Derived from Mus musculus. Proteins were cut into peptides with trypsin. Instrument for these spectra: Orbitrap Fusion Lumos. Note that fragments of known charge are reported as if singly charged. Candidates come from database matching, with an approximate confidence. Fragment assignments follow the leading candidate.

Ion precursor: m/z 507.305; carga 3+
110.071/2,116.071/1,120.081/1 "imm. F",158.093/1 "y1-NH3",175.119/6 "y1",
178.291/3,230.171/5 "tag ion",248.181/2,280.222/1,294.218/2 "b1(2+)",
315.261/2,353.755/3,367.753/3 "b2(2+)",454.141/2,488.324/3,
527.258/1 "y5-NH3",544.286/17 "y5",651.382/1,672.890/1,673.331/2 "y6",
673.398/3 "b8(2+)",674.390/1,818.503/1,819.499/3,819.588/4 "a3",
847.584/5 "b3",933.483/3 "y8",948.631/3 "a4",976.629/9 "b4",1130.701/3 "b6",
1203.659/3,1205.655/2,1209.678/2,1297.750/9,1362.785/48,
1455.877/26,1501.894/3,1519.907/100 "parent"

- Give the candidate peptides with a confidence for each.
  (+229.16)-K(+229.16)FLQ(+0.98)PGSQR
Reliability: very high, 99%
Alternative assignments: none found

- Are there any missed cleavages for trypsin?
  The enzyme failed to cut after K1, giving a count of 1.

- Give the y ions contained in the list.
  y1, y5, y6 and y8.

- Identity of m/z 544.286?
  The ion y5 gives the peak at m/z 544.286; it corresponds to the last 5 residues (PGSQR), charge 1+.